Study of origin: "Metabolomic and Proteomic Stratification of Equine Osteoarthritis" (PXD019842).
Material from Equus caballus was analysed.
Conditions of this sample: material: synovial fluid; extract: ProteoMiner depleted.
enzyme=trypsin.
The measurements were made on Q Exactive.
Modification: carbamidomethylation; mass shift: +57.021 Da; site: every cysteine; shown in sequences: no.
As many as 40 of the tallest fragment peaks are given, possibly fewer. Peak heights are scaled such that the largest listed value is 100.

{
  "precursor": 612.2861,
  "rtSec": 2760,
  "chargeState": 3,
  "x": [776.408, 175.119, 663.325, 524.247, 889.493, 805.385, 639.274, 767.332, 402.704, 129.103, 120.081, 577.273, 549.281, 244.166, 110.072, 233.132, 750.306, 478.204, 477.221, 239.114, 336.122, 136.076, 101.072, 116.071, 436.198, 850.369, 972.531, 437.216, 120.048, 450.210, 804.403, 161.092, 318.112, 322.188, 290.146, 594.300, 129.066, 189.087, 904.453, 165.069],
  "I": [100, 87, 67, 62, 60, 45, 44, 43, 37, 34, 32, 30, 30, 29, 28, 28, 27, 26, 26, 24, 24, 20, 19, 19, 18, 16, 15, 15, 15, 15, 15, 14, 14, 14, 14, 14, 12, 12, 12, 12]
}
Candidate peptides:
1) QQTHVLDVM[Oxidation]QDSFDR | very high
PTMs: oxidation on M9 | Chemical formula: C76H119N23O28S | Calculated monoisotopic mass: 1833.8316 Da | Matched intensity: 53% | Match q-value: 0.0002 | Organism: Equus caballus | Order not fixed by the main ion series: Q1-V5, L6-M9
Annotation: 101.072 = a(1) | 110.072 = imm(H) | 120.081 = imm(F) | 175.119 = y(1) | 239.114 = b(2)-H2O | 290.146 = y(2) | 402.704 = b(7)-H2O++ | 437.216 = y(3) | 477.221 = b(4)-H2O | 478.204 = b(4)-NH3 | 524.247 = y(4) | 577.273 = b(5)-NH3 | 594.300 = b(5) | 639.274 = y(5) | 750.306 = y(6)-NH3 | 767.332 = y(6) | 804.403 = b(7)-H2O | 805.385 = b(7)-NH3 | 850.369 = y(7)-CH4SO | 904.453 = b(8)-NH3
Apparently also in the isolation window: STM[Oxidation]ILNLCTR (2+, m/z 612.81): 189.087 = b(2) | 336.122 = b(3) | 436.198 = y(3) | 549.281 = y(4) | 663.325 = y(5) | 776.408 = y(6) | 889.493 = y(7)